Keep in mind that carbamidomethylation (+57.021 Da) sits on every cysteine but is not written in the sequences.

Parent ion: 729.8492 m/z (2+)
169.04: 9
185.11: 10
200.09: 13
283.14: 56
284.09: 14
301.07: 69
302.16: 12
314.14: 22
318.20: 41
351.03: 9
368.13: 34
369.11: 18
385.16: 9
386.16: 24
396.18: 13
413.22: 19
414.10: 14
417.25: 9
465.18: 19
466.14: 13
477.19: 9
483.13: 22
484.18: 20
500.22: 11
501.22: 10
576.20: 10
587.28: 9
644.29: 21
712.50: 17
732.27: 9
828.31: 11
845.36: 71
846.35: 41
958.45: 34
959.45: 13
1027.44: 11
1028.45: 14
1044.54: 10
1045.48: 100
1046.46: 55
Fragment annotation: [(500.22, "y5"), (587.28, "y6 +S"), (644.29, "y7 +G"), (845.36, "y9 +NS"), (958.45, "y10 +I"), (1045.48, "y11 +S"), (301.07, "b3 +EGN"), (501.22, "b5 +IS"), (959.45, "b10"), (828.31, "y9-NH3"), (1027.44, "y11-H2O"), (1028.45, "y11-NH3"), (169.04, "b2-H2O"), (283.14, "b3-H2O"), (396.18, "b4-H2O"), (386.16, "a4"), (483.13, "b5-H2O or y5-NH3"), (846.35, "y9+i"), (1046.46, "y11+i")]
Likeliest peptide: EGNISINSGSGNSSK(+8), 0.98
Modified residues: a heavy SILAC label on K15 | Elemental formula: C50[13C]6H95N17[15N]2O26 | Monoisotopic mass: 1457.6838 Da | Intensity explained: 64% | Bonds covered: 7 of 14 | Neutral mass: 1457.684 Da | Residues the ladder does not order: E1-N3, N7-S8, G11-K15

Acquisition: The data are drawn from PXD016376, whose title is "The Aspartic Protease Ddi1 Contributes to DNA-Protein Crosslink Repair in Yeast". Material from Saccharomyces cerevisiae was analysed. Sample conditions: material: chromatin fraction. Digestion enzyme: trypsin. Instrument = Orbitrap Fusion; fragmentation = HCD. The fragment scans are low resolution (about ±0.5 m/z).